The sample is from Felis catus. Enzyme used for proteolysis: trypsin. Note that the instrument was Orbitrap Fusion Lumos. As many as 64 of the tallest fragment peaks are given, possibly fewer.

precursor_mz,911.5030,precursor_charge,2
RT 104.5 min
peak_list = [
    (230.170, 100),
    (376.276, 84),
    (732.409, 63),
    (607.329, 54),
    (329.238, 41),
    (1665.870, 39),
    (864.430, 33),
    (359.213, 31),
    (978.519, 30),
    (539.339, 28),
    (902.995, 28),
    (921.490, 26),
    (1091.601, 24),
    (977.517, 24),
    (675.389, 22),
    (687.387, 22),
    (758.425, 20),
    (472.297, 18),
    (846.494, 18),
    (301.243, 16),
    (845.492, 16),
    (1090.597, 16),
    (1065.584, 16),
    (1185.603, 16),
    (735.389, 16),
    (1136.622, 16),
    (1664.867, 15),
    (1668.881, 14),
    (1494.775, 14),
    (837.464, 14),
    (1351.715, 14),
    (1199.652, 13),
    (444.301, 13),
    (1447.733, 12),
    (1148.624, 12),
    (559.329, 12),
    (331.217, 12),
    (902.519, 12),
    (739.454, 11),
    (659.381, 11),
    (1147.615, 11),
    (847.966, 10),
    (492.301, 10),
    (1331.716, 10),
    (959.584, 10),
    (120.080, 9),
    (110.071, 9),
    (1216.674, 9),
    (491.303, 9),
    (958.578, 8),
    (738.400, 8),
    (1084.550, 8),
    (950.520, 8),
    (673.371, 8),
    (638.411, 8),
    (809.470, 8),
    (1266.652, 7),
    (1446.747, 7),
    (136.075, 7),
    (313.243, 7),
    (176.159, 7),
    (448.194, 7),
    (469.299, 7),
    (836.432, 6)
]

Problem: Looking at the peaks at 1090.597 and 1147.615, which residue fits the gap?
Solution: Spacing 57.018 -> glycine (G), residue mass 57.021.

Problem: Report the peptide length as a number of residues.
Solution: 12 residues.

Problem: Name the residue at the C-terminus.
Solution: It is lysine (K).

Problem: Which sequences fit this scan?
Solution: (+229.16)-VYDQELLGPSDK(+229.16)
P(correct): 99%
Other candidates: none

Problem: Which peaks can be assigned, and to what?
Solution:
230.170,cleaved tag
376.276,y1
732.409,y5
607.329,b3
329.238,b1
864.430,b5
902.995,prec-17^2
977.517,b6
675.389,y4
301.243,a1
845.492,y6
1090.597,b7
735.389,b4
1148.624,b8 isotope
1147.615,b8
492.301,b2
1331.716,b10
959.584,y7 isotope
491.303,y2
958.578,y7
136.075,Y immonium
836.432,a5

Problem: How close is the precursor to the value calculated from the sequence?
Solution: The error is -0.6 ppm relative to the theoretical m/z of 911.5036.